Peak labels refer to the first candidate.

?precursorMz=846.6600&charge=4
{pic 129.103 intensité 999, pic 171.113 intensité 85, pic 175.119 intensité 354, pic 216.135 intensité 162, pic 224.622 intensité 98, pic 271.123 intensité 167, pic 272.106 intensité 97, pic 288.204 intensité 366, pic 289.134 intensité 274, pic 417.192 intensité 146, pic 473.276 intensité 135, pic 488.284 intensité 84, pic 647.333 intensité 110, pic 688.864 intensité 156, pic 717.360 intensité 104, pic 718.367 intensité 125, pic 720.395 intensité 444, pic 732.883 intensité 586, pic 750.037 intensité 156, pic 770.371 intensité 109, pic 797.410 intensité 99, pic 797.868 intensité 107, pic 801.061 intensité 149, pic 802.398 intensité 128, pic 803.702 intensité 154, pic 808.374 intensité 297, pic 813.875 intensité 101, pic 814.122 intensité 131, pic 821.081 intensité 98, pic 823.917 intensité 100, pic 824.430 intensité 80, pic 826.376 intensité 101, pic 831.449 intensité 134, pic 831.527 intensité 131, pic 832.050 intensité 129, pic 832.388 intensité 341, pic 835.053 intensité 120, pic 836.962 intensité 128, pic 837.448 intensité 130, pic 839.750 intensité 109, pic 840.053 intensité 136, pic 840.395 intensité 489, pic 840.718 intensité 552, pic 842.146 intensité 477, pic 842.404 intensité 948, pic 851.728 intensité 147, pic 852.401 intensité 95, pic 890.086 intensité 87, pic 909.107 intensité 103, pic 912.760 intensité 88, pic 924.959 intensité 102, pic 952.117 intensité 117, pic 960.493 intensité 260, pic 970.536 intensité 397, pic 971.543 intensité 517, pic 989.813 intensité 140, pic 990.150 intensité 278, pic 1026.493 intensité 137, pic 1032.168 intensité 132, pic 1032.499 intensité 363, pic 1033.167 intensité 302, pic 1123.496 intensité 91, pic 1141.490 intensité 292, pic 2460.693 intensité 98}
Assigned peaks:
| m/z | ion |
|---|---|
| 842.404 | p-NH3++++ iso1 |
| 842.146 | p-NH3++++ |
| 288.204 | y2 |
| 1032.499 | y26+++ iso1 |
| 175.119 | y1 |
| 808.374 | b20+++ |
| 289.134 | b2 |
| 960.493 | y8 |
| 271.123 | b2-H2O |
| 417.192 | b3 |
| 831.449 | y7 |
| 1032.168 | y26+++ |
| 718.367 | y6 |
| 647.333 | y5 |
| 924.959 | y15++ |
| 272.106 | b2-NH3 |
| 852.401 | y14-NH3++ |
| 912.760 | b23+++ |
Best candidate: C(+57.02)KQLESTQTESNKKMEENEKELAAC(+57.02)QLR picked at isotope +1
Conf.: probable, 90%
Alternative assignments: none close
Modified residues: carbamidomethylation on C1 and carbamidomethylation on C25 | Elemental formula: C136H232N42O52S3 | Matched intensity: 33% | From protein: Kinesin-1 heavy chain (KIF5B, P33176) | Protein positions: 608-635 | Organism: Homo sapiens | Measured neutral mass: 3382.611 Da (M+1 peak)

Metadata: Material from Homo sapiens was analysed. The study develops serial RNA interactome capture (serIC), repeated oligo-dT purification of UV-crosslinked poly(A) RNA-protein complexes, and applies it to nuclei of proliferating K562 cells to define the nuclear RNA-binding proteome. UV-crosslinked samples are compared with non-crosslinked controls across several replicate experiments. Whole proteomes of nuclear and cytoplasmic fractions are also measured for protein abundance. Recorded for this sample: strain: K562; material: cytoplasmic fraction; extract: total protein; method: nanoLC-MS/MS Q Exactive Plus, data-dependent. Proteolysis: trypsin. The technique used to fragment the peptides was HCD.